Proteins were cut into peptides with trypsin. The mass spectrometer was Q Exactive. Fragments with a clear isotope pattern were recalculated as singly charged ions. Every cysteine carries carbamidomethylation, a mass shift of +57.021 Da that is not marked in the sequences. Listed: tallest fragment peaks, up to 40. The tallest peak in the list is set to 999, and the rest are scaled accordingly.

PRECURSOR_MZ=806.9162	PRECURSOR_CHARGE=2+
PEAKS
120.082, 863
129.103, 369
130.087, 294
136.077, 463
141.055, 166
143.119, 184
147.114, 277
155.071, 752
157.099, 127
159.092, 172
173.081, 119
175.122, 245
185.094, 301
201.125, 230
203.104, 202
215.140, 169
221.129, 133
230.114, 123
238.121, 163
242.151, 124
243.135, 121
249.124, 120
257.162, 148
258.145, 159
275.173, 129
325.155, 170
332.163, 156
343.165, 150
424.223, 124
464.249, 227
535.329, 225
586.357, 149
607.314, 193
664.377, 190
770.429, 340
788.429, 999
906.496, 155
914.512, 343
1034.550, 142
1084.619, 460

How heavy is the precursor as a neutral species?
In daltons, 1611.818, from (m/z − 1.00728) × 2.

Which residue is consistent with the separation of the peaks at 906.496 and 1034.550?
The residue matching the gap of 128.054 is glutamine (Q), residue mass 128.059.

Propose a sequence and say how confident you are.
TTFTQQEIEFLQK (0.99)

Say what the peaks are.
120.082 [immonium F]; 129.103 [y1-H2O]; 130.087 [y1-NH3]; 147.114 [y1]; 185.094 [b2-H2O]; 203.104 [b2]; 257.162 [y2-H2O]; 258.145 [y2-NH3]; 275.173 [y2]; 332.163 [b3-H2O]; 535.329 [y4]; 664.377 [y5]; 906.496 [y7]; 1034.550 [y8]

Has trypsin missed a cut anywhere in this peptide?
There are none.

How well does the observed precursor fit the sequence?
The m/z should be 806.9145 in theory, so the error is +2.1 ppm.

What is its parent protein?
Arf-GAP domain and FG repeat-containing protein 1 (AGFG1, P52594), residues 71 to 83.